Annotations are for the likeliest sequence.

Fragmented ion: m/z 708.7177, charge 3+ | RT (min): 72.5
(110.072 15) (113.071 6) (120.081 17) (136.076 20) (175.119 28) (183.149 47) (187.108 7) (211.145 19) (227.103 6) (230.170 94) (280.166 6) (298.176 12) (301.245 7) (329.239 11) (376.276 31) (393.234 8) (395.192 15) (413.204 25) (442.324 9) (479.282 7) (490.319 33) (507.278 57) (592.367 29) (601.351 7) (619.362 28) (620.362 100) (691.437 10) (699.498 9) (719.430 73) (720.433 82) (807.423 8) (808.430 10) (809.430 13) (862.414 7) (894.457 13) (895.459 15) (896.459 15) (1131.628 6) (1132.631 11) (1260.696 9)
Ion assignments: imm. Y (136.076), internal PI-CO (183.149), internal VS (187.108), internal PI (211.145), tag ion (230.170), internal PIS-H2O (280.166), internal PIS (298.176), y1 (376.276), b1 (393.234), internal PISD (413.204), a2 (479.282), y2 (490.319), b2 (507.278), a3 (592.367), y3-H2O (601.351), y3 (619.362), b3 (620.362), a4 (691.437), b4 (719.430), y5 (807.423), y6 (894.457), y6 isotope (895.459), y6 2nd isotope (896.459), b8 (1131.628)
Possible peptides: {"(+229.16)-YNLVPISDVSGMENK(+229.16)": "high, 99%"}
Modified residues: a TMT 6/10/11-plex tag on the N-terminus and a TMT 6/10/11-plex tag on K15
Calculated mass: 2123.1338 Da
Precursor mass error: -1.2 ppm
Explained intensity: 73%
Observed mass: 2123.131 Da

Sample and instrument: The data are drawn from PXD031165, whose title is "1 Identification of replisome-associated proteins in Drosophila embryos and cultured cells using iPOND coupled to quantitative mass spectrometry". The sample was taken from Drosophila melanogaster. Sample conditions: extract: iPOND streptavidin pull-down of EdU-labelled nascent chromatin; multiplexed conditions: EdU pulse and thymidine chase replicates. The enzyme used for digestion was trypsin. Precursors were fragmented using HCD.